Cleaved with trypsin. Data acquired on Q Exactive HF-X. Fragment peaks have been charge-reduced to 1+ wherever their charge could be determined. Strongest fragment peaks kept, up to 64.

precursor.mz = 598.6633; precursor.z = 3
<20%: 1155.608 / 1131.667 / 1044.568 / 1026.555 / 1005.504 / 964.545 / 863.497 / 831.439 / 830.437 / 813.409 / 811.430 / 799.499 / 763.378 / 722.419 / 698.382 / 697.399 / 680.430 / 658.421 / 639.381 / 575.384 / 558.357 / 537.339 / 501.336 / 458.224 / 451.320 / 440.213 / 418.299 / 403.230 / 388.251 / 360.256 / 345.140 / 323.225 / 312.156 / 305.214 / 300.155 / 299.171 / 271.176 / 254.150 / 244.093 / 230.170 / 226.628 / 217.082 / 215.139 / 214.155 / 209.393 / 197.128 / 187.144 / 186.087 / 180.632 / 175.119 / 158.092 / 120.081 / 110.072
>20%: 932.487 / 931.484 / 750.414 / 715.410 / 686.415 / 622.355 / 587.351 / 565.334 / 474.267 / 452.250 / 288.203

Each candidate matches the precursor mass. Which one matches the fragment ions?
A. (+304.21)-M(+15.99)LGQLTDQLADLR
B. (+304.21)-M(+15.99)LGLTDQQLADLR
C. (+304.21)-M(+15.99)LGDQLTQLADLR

Choose A, (+304.21)-M(+15.99)LGQLTDQLADLR.

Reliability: very strong, 99%
Labelled peaks: y1-NH3 = 158.092 | y1 = 175.119 | GQ internal = 186.087 | LT-CO internal = 187.144 | LT-H2O internal = 197.128 | LT internal = 215.139 | TD internal = 217.082 | DQ internal = 244.093 | y2-NH3 = 271.176 | y2 = 288.203 | LGQ internal = 299.171 | LAD internal = 300.155 | whole tag = 305.214 | TDQ internal = 345.140 | y3 = 403.230 | b1 = 452.250 | QLTD internal = 458.224 | y4 = 474.267 | b2-CH4SO = 501.336 | a2 = 537.339 | b3-CH4SO = 558.357 | b2 = 565.334 | y5 = 587.351 | b3 = 622.355 | b4-CH4SO = 686.415 | y6-H2O = 697.399 | y6-NH3 = 698.382 | y6 = 715.410 | a4 = 722.419 | b4 = 750.414 | b5-CH4SO = 799.499 | y7-NH3 = 813.409 | y7 = 830.437 | b5 = 863.497 | y8 = 931.484 | b6 = 964.545 | y9-H2O = 1026.555 | y9 = 1044.568 | y10-NH3 = 1155.608